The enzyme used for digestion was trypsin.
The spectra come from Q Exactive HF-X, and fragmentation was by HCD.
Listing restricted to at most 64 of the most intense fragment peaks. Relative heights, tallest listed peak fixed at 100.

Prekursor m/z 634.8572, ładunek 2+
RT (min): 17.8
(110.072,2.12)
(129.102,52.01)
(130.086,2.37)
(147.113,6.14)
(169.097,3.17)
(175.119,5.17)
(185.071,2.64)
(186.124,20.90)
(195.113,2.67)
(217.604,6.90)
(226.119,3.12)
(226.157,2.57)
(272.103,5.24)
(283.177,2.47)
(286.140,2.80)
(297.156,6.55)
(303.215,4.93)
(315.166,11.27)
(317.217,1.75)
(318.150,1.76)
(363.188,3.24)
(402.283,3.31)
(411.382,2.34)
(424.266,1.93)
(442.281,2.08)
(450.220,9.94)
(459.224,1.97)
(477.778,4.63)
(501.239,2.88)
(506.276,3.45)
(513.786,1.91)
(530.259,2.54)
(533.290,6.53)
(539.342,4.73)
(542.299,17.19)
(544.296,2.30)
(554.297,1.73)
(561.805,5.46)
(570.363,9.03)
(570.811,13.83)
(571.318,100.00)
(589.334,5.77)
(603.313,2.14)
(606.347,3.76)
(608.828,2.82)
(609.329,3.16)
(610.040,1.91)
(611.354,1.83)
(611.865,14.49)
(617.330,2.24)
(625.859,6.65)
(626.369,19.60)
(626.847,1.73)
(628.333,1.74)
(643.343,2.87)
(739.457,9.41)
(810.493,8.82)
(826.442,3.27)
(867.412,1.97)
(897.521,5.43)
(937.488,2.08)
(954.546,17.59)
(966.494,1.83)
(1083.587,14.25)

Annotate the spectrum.
147.113 = y1, 303.215 = y2, 402.283 = y3, 539.342 = y4, 626.369 = y5, 739.457 = y6, 810.493 = y7, 897.521 = y8, 954.546 = y9, 477.778 = y9++, 1083.587 = y10, 542.299 = y10++, 606.347 = y11++, 186.124 = b2, 315.166 = b3, 459.224 = b5, 530.259 = b6, 643.343 = b7, 966.494 = b10, 561.805 = b11++, 129.102 = y1-H2O, 130.086 = y1-NH3, 533.290 = y10-H2O++, 169.097 = b2-NH3, 297.156 = b3-H2O, 625.859 = p-H2O++, 110.072 = imm(H)

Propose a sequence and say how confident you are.
  GKEGSALSHVRK - 99%

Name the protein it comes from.
Protein LSM12 (Lsm12, Q9D0R8), residues 153 to 164.